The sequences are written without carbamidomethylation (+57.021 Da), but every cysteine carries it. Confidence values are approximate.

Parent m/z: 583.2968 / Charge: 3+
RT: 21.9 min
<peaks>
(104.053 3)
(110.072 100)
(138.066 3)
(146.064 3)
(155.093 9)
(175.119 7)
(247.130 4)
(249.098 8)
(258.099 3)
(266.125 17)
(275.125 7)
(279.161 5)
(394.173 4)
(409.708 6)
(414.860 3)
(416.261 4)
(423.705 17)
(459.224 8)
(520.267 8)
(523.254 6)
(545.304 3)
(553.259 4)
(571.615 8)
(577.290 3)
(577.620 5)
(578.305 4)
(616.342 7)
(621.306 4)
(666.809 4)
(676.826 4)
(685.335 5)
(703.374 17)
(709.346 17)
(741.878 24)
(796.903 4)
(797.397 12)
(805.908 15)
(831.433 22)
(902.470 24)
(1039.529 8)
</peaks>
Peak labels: 104.053 [M immonium], 110.072 [H immonium], 175.119 [y1], 249.098 [b2-NH3], 266.125 [b2], 416.261 [y3], 423.705 [b7²⁺], 459.224 [b8²⁺], 520.267 [y9²⁺], 523.254 [b9²⁺], 545.304 [y4], 577.290 [precursor-H2O³⁺], 577.620 [precursor-NH3³⁺], 578.305 [b5], 616.342 [y5], 621.306 [y11²⁺], 666.809 [b12²⁺], 676.826 [y12-NH3²⁺], 685.335 [y12²⁺], 703.374 [y6], 709.346 [b6], 741.878 [y13²⁺], 796.903 [y14-H2O²⁺], 797.397 [y14-NH3²⁺], 805.908 [y14²⁺], 831.433 [y7], 902.470 [y8], 1039.529 [y9]
Proposed peptide: HQLQAMHAQSAELQR
Chance of being right: 99%
Formula: C72H118N26O23S | Monoisotopic mass: 1746.8584 Da | Mass error: +5.8 ppm | Intensity explained: 86% | Bonds covered: 13 of 14 | Measured neutral mass: 1746.869 Da

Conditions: organism=Homo sapiens. Conditions of this sample: strain: U2OS; material: cells; extract: SUMO-modified peptides enriched; method: Q Exactive HF, fractionated; fraction: fraction 4. Peptide fragmentation: HCD.